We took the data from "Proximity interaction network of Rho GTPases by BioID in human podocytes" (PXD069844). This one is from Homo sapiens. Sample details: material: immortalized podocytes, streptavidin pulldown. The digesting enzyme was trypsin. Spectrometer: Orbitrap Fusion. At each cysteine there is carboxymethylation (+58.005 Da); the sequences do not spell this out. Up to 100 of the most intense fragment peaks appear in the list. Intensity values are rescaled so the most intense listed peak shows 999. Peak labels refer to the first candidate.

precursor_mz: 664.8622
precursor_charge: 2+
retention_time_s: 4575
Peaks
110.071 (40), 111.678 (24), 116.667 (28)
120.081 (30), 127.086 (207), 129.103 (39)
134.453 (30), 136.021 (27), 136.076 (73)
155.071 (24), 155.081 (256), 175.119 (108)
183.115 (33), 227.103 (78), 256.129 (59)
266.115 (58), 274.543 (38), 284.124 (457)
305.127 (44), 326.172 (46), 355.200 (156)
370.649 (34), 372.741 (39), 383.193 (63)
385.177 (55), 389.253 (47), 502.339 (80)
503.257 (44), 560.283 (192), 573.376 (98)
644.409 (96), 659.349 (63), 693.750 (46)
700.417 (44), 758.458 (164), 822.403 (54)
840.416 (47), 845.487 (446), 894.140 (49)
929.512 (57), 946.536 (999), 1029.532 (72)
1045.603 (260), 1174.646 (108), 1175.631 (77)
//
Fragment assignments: {"a2": 127.09, "b2": 155.08, "y1": 175.12, "internal PE": 227.10, "a3": 256.13, "b3-H2O": 266.12, "b3": 284.12, "internal PEV": 326.17, "a4": 355.20, "b4": 383.19, "y3": 389.25, "y4": 502.34, "y5": 573.38, "y6": 644.41, "y7": 758.46, "y8": 845.49, "y9-NH3": 929.51, "y9": 946.54, "y10": 1045.60, "y11": 1174.65}
Interpretation: GPEVTSNAALTLR - 0.99
Modifications: none
Molecular formula: C56H97N17O20
Mass error: +0.2 ppm
Share of listed intensity explained: 76%
Bonds covered: 10 of 12
Source protein: A disintegrin and metalloproteinase with thrombospondin motifs 1 (ADAMTS1, Q9UHI8)
Observed mass: 1327.710 Da